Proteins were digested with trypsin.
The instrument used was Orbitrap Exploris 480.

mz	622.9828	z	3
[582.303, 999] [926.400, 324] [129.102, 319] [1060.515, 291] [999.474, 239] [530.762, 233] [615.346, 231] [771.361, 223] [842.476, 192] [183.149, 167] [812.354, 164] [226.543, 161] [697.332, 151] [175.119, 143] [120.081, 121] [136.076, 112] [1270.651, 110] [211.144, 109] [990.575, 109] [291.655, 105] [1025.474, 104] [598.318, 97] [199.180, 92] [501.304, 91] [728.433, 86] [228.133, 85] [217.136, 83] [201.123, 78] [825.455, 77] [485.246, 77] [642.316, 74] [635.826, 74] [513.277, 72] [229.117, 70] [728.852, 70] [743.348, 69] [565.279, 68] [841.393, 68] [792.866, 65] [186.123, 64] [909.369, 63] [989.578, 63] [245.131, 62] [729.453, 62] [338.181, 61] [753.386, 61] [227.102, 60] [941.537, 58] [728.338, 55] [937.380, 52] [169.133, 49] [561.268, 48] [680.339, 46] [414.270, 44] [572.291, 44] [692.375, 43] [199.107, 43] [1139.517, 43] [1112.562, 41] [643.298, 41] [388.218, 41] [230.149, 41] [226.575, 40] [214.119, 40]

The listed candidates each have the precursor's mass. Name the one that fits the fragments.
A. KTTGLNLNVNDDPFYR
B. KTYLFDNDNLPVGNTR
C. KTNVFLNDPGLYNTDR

(A)

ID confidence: confident, 99%
Fragment ions: 120.08 is imm. F; 136.08 is imm. Y; 175.12 is y1; 186.12 is int NV-CO; 214.12 is int NV; 228.13 is int LN; 230.15 is b2; 245.13 is int PF; 291.66 is y4²⁺; 338.18 is y2; 388.22 is b4; 485.25 is y3; 501.30 is b5; 565.28 is y4-NH3; 582.30 is y4; 598.32 is b6-NH3; 615.35 is b6; 697.33 is y5; 728.43 is b7; 812.35 is y6; 825.46 is b8-NH3; 842.48 is b8; 909.37 is y7-NH3; 926.40 is y7; 941.54 is b9; 1025.47 is y8; 1139.52 is y9